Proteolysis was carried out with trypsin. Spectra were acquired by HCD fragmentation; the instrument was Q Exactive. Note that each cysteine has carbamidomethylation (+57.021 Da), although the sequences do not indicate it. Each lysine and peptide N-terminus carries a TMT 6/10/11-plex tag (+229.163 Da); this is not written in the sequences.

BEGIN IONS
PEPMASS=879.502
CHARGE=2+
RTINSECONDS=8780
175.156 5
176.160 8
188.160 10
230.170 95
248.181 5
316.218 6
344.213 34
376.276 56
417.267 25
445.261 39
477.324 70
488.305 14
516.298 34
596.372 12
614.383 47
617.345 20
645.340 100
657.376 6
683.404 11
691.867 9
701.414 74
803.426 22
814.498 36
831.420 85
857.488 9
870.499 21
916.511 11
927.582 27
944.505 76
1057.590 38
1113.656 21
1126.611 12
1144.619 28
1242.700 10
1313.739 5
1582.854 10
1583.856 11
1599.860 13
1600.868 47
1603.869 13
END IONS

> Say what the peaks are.
645.340 b4
230.170 cleaved tag
831.420 b5
944.505 b6
701.414 y4
477.324 y2
376.276 y1
614.383 y3
445.261 b2
1057.590 b7
814.498 y5
516.298 b3
344.213 b1
1144.619 b8
927.582 y6
417.267 a2
803.426 a5
870.499 parent-H2O++
1113.656 y7
617.345 a4
488.305 a3
596.372 y3-H2O
1126.611 b8-H2O
683.404 y4-H2O
916.511 a6
1242.700 y8
691.867 b10++
316.218 a1
657.376 y9++
1313.739 y9

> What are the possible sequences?
  NTAEWLLSHTK, confident

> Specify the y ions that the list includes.
y1, y2, y3, y4, y5, y6, y7, y8 and y9.

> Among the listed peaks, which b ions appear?
b1, b2, b3, b4, b5, b6, b7, b8 and b10.

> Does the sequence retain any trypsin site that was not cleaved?
None were missed.